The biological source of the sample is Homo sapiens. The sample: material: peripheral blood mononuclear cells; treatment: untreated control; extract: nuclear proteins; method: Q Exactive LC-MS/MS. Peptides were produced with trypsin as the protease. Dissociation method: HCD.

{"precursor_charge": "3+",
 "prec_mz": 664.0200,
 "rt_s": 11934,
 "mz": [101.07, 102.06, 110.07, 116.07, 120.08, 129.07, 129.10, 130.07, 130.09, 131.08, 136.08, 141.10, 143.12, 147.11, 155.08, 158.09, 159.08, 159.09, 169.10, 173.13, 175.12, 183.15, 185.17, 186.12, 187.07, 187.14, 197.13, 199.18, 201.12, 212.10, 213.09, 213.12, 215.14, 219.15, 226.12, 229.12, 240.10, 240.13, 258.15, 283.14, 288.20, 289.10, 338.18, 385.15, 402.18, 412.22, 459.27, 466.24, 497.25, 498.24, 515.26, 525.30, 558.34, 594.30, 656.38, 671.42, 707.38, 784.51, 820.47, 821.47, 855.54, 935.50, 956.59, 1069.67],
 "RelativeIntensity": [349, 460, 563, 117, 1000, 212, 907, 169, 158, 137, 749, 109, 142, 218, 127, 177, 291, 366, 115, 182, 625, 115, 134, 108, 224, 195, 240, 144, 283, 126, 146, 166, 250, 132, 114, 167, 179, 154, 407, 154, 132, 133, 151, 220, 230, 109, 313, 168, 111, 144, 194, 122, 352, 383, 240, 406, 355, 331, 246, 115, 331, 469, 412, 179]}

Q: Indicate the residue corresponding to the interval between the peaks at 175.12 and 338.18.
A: The residue mass of tyrosine (Y) is 163.06, which matches the gap of 163.06.

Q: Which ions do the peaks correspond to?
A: 175.12 -> y1 +R, 338.18 -> y2 +Y, 466.24 -> y3 +Q, 594.30 -> y4 +Q, 707.38 -> y5 +L, 820.47 -> y6 +L, 935.50 -> y7 +D, 289.10 -> b2 +QC(+57.02), 402.18 -> b3 +L, 515.26 -> b4 +I, 158.09 -> y1-NH3, 385.15 -> b3-NH3, 497.25 -> b4-H2O, 498.24 -> b4-NH3, 101.07 -> a1, 102.06 -> E immonium, 136.08 -> Y immonium

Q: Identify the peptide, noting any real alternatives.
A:
* QC(+57.02)LILGEQIDLLQQYR: high, 99%
Probably co-isolated: SAVLTALIVGLGGR (2+, m/z 663.91): 159.08 -> b2, 258.15 -> b3, 459.27 -> y5, 558.34 -> y6, 671.42 -> y7, 784.51 -> y8, 855.54 -> y9, 956.59 -> y10, 1069.67 -> y11